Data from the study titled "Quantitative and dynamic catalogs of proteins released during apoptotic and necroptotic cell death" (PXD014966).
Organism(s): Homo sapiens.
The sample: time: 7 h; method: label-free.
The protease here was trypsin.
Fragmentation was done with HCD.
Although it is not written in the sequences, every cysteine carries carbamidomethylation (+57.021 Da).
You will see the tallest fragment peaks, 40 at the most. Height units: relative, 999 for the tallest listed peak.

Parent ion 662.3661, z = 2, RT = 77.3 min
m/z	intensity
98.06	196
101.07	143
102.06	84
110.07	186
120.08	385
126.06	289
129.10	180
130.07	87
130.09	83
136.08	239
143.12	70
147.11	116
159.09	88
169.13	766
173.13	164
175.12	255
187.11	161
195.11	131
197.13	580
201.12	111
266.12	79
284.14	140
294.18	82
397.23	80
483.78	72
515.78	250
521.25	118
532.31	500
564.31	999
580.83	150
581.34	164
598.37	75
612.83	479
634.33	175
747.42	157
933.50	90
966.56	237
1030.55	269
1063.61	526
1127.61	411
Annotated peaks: 175.12 is y1+ +R, 521.25 is y4+ +AM[Oxidation]Q, 634.33 is y5+ +I, 747.42 is y6+ +L, 933.50 is y7+ +W, 1030.55 is y8+ +P, 515.78 is y8++, 1127.61 is y9+ +P, 564.31 is y9++, 612.83 is y10++ +P, 197.13 is b2+ +VP, 294.18 is b3+ +P, 966.56 is y8-CH4SO+, 483.78 is y8-CH4SO++, 1063.61 is y9-CH4SO+, 532.31 is y9-CH4SO++, 580.83 is y10-CH4SO++, 169.13 is a2+, 195.11 is internal PP, 284.14 is internal PW, 397.23 is internal PWL, 101.07 is immonium Q, 159.09 is immonium W, 581.34 is y10-CH4SO++ isotope
Interpretation: VPPPWLIAM[Oxidation]QR (confidence 99%)
Mods: oxidation on M9; Chemical formula: C62H98N16O14S; Error: +0.6 ppm; Explained intensity: 73%; Bonds covered: 8 of 10; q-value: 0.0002; From protein: Splicing factor 3B subunit 2 (SF3B2, Q13435); Residues: 628-638; Organism: Homo sapiens; Neutral mass: 1322.718 Da